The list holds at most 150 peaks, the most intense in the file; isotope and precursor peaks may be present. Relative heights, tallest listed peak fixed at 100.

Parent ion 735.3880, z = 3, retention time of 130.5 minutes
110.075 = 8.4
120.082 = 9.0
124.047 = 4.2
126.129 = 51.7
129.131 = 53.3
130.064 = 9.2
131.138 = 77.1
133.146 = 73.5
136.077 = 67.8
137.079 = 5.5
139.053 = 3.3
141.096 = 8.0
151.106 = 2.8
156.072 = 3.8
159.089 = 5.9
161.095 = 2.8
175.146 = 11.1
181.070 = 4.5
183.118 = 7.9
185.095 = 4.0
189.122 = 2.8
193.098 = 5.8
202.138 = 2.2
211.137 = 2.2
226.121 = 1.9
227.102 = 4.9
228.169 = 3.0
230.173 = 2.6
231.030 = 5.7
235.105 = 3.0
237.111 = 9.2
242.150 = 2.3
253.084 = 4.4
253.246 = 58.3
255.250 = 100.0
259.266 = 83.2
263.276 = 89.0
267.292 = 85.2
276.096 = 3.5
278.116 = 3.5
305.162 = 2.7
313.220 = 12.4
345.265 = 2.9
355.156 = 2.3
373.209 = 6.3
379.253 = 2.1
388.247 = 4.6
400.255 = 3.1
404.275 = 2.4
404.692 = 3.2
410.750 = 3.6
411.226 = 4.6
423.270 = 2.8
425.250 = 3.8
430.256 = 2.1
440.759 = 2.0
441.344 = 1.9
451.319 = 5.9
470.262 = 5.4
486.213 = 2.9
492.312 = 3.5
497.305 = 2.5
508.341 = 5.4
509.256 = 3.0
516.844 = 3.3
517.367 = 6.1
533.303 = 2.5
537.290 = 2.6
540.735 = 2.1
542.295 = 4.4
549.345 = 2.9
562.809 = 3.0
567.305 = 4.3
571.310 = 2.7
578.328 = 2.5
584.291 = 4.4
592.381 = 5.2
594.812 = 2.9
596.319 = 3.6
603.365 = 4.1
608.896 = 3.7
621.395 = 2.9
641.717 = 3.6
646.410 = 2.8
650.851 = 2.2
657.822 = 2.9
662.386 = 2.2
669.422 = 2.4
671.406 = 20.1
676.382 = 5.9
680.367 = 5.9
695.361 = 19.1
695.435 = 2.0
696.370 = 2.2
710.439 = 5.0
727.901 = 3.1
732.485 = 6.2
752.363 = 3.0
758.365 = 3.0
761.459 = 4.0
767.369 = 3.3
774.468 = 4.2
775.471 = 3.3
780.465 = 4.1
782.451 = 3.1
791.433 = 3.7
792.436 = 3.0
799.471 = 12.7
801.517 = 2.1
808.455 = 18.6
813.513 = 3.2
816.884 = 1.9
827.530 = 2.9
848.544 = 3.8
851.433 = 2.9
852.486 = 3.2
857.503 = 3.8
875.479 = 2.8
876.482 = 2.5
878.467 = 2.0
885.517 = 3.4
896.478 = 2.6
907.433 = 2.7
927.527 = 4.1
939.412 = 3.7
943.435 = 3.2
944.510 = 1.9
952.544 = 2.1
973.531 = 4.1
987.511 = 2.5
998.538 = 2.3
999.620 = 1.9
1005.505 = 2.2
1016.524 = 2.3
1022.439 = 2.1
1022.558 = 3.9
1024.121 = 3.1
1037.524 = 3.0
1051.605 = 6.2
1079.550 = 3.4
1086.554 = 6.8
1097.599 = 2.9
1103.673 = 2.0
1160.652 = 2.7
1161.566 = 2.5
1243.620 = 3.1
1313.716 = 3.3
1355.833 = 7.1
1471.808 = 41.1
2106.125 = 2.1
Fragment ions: 451.319 y(1) +K(+304.21), 508.341 y(2) +G, 671.406 y(3) +Y, 799.471 y(4) +Q, 567.305 b(2) +(+304.21)-FD, 695.361 b(3) +Q, 808.455 b(4) +I, 1086.554 b(6) +YD, 782.451 y(4)-NH3, 791.433 b(4)-NH3, 120.082 imm(F), 136.077 imm(Y), 126.129 reporter, 129.131 reporter, 131.138 reporter, 133.146 reporter, 137.079 imm(Y) M+1, 696.370 b(3) M+1, 792.436 b(4)-NH3 M+1
Call: (+304.21)-FDQIYDVGYQYGK(+304.21)
Estimated confidence: 0.99
Not ruled out: none found
PTMs: a TMTpro tag on the N-terminus and a TMTpro tag on K13
Chemical formula: C91[13C]14H152N18[15N]4O29
Calculated monoisotopic mass: 2203.1447 Da
Precursor mass error: -1.1 ppm
Matched intensity: 33%
Backbone bonds with an ion: 8 of 12
Order not fixed by the main ion series: F1-D2, Y5-D6, V7-Y9

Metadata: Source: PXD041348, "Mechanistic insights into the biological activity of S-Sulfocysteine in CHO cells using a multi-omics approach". Species sampled: Cricetulus griseus. The sample: run type: fraction series; strain: CHO-K1 GS; material: cells; extract: tryptic peptides, high pH reversed-phase fraction; fraction: fraction 3. Peptides were generated by digestion with trypsin. Acquisition instrument: timsTOF Pro.